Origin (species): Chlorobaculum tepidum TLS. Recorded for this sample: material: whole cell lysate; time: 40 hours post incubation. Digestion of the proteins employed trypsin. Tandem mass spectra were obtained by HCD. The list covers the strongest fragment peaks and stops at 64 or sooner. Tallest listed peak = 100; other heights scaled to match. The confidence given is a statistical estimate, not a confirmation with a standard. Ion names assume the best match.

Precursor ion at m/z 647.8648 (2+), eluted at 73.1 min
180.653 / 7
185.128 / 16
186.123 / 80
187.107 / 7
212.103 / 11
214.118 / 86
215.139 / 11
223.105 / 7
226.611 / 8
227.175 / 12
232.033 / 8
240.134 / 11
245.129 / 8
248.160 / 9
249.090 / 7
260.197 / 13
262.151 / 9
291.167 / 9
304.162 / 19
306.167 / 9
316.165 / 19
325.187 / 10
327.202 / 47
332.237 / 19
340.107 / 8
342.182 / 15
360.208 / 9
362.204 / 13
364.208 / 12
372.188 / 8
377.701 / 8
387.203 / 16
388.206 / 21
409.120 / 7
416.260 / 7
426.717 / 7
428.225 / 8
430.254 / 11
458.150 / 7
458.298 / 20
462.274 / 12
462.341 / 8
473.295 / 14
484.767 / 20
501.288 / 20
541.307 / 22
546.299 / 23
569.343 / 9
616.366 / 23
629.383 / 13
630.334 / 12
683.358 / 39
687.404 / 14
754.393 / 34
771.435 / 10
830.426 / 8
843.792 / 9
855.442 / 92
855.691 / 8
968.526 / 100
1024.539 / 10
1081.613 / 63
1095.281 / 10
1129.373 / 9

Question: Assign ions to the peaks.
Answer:
| m/z | ion |
|---|---|
| 186.123 | a2 |
| 214.118 | b2 |
| 215.139 | int IT |
| 227.175 | int II |
| 327.202 | b3 |
| 342.182 | y6^2 |
| 372.188 | int GNSL |
| 377.701 | y7^2 |
| 428.225 | y8^2 |
| 484.767 | y9^2 |
| 541.307 | y10^2 |
| 546.299 | y5 |
| 683.358 | y6 |
| 754.393 | y7 |
| 855.442 | y8 |
| 968.526 | y9 |
| 1081.613 | y10 |

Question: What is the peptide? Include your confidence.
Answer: NVIITAHGNSLR
Chance of being right: 99%
Runners-up: none

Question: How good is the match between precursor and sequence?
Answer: The calculated m/z is 647.8649, so the error is -0.2 ppm.

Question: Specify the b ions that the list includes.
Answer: b2 and b3.

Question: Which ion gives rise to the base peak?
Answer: mz=968.526; ion=y9; description=the last 9 residues (ITAHGNSLR), charge 1+

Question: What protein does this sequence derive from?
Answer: 2,3-bisphosphoglycerate-dependent phosphoglycerate mutase (gpmA, Q8KFC8), residues 176 to 187.